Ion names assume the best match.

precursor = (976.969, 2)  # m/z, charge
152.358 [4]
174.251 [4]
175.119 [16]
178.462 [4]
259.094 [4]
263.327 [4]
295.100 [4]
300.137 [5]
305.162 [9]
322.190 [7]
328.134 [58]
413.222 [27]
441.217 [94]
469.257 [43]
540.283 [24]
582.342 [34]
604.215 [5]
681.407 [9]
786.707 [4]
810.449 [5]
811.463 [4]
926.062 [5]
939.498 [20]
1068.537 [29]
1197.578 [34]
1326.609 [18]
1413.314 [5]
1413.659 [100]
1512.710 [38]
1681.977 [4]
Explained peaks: 175.119 = y1; 322.190 = y2; 469.257 = y3; 582.342 = y4; 681.407 = y5; 810.449 = y6; 939.498 = y7; 1068.537 = y8; 1197.578 = y9; 1326.609 = y10; 1413.659 = y11; 1512.710 = y12; 328.134 = b3; 441.217 = b4; 540.283 = b5; 305.162 = y2-NH3; 300.137 = a3; 413.222 = a4; 259.094 = int EE
ID: C(pyrocam)ALLVSEEEEEVIFFR
Assignment confidence: likely, 70%
Neutral mass: 1951.923 Da

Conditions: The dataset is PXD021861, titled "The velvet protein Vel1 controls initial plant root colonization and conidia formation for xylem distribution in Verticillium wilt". The sample is from Verticillium dahliae JR2. Sample details: strain: JR2; material: mycelium; medium: potato dextrose medium; time: 72 h growth; extract: GFP-Trap affinity pull-down. The peptides come from proteins digested with trypsin. The data come from Q Exactive HF. Fragment peaks have been charge-reduced to 1+ wherever their charge could be determined.